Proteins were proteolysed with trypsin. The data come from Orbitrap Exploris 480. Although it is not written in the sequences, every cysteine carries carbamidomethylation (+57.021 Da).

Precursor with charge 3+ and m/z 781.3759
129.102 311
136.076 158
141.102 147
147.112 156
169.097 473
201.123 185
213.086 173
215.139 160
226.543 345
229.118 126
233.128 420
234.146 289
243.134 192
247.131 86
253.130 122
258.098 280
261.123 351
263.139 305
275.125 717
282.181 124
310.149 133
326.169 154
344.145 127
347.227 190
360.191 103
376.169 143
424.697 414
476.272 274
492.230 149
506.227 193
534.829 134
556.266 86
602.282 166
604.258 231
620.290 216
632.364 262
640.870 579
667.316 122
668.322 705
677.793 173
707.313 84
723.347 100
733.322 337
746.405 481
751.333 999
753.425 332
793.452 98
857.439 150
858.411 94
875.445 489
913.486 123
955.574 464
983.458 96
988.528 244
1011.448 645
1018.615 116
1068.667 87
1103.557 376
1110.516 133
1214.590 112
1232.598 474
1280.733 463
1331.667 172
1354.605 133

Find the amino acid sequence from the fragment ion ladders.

Charge 3+ and m/z 781.3759 put the neutral mass of the precursor at 2341.106 Da.

y-ion ladder, read starting at the C-terminus, from H2O plus a proton (19.018):
y1 147.112: +128.094 = K
y2 234.146: +87.034 = S
y3 347.227: +113.081 = L/I
y4 476.272: +129.045 = E
y? 632.364: +156.092 = a gap that fits R, or G + V (order open)
y? 746.405: +114.041 = N
y? 875.445: +129.040 = E
y? 988.528: +113.083 = L/I
y? 1103.557: +115.029 = D
y? 1232.598: +129.041 = E
y? 1331.667: +99.069 = V
The last y ion falls 1010.45 short of MH+, which corresponds to a gap that this step does not resolve

With a proton (1.007) as the starting point, the b ladder from the N-terminus reads:
b2 275.125: +274.118 = tentatively H + H
b? 620.290: +345.165 = a gap that this step does not resolve
b? 751.333: +131.043 = M
b? 1011.448: +260.115 = a gap that fits L/I + M(+15.99), or P + Y (order open)
b? 1110.516: +99.068 = V

What the steps support is {274.118}{345.165}M{260.115}VEDLEN{156.092}ELSK; they leave the rest open. L stands for leucine or isoleucine, which have the same mass.

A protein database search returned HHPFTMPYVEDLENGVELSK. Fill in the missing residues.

HH accounts for the 274.118 gap (calc. 274.118).
PFT accounts for the 345.165 gap (calc. 345.169).
PY accounts for the 260.115 gap (calc. 260.116).
GV accounts for the 156.092 gap (calc. 156.090).
The peptide's calculated mass is 2341.105 Da.

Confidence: 99%
Fragment annotation: 147.112 y1, 234.146 y2, 347.227 y3, 476.272 y4, 632.364 y6, 746.405 y7, 875.445 y8, 988.528 y9, 1103.557 y10, 1232.598 y11, 1331.667 y12, 275.125 b2, 620.290 b5, 751.333 b6, 376.169 b6^2+, 424.697 b7^2+, 1011.448 b8, 506.227 b8^2+, 1110.516 b9, 677.793 b11^2+, 129.102 y1-H2O, 857.439 y8-H2O, 858.411 y8-NH3, 1214.590 y11-H2O, 602.282 b5-H2O, 733.322 b6-H2O, 247.131 a2, 983.458 a8, 201.123 int(LS), 215.139 int(LE-CO), 229.118 int(VE), 233.128 int(PY-CO), 243.134 int(LE), 261.123 int(PY), 263.139 int(YV), 344.145 int(VED), 360.191 int(PYV), 604.258 int(PYVED), 136.076 Y immonium